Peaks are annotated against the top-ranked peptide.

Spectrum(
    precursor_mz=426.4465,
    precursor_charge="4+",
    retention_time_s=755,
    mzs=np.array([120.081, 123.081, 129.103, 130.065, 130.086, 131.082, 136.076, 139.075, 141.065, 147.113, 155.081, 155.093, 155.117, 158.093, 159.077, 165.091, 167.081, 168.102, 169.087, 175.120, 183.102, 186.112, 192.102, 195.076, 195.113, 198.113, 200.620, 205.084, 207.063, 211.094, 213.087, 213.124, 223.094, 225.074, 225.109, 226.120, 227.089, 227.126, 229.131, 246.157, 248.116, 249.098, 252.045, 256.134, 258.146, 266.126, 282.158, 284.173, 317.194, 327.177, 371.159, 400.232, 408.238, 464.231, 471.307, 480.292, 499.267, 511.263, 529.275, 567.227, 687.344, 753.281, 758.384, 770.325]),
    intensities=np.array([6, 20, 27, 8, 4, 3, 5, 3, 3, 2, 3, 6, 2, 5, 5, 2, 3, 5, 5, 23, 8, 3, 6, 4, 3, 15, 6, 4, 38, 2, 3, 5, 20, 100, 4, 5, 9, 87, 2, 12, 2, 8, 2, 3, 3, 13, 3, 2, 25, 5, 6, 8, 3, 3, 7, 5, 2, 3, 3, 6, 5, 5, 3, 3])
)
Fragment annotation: 175.120 (y1+); 246.157 (y2+); 317.194 (y3+); 464.231 (y4+); 266.126 (b2+); 567.227 (b4+); 158.093 (y1-NH3+); 229.131 (y2-NH3+); 400.232 (y4-CH4SO+); 529.275 (y5-CH4SO+); 687.344 (y7-CH4SO+); 758.384 (y8-CH4SO+); 248.116 (b2-H2O+); 249.098 (b2-NH3+)
Best candidate: HQWDADKASAEM(+15.99)AAR (confidence 99%)
Modifications: oxidation on M12; Elemental formula: C70H107N23O25S; Mass error: +2.3 ppm; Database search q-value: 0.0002; From protein: Putative Outer membrane protein, OmpA/MotB family (NITMOv2_0198, A0A0K2G6R5); Taxon: Nitrospira moscoviensis; Observed mass: 1701.757 Da

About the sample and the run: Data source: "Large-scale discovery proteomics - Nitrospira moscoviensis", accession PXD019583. Species sampled: Nitrospira moscoviensis. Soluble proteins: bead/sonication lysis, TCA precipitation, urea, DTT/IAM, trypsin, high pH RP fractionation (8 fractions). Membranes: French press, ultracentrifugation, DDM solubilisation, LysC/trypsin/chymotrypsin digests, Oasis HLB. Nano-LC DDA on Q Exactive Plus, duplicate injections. Sample conditions: strain: M-1; genome: NZ_CP011801.1; material: cells; medium: NOB mineral salts medium with nitrite; setting: membrane bioreactor, steady state; extract: membrane protein fraction (DDM solubilised). Digestion of the proteins employed trypsin.